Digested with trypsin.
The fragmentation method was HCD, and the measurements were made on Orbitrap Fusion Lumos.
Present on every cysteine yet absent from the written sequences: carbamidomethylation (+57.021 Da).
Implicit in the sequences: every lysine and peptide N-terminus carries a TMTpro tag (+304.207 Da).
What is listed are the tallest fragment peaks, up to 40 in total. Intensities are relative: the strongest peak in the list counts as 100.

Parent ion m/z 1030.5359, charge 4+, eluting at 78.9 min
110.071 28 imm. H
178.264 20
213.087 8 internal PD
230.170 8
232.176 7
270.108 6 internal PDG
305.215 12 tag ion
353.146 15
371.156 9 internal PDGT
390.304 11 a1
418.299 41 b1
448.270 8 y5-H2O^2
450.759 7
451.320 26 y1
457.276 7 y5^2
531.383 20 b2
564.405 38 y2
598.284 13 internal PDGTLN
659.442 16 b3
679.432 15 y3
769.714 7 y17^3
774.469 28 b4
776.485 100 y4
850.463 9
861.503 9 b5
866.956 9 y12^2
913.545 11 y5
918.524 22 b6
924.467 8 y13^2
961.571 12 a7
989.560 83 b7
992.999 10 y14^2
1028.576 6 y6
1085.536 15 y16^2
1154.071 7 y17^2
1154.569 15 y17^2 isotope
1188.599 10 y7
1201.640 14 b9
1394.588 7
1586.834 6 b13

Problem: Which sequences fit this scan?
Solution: LLQDSGAPDGTLNIIHGQHDAVNFICDHPDIK [0.99]

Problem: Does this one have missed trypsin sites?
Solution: None present.

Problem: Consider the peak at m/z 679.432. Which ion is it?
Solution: What appears at m/z 679.432 is y3, namely the last 3 residues (DIK), charge 1+.

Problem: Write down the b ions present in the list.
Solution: b1, b2, b3, b4, b5, b6, b7, b9 and b13.

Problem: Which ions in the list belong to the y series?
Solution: y1, y2, y3, y4, y5, y6, y7, y12, y13, y14, y16 and y17.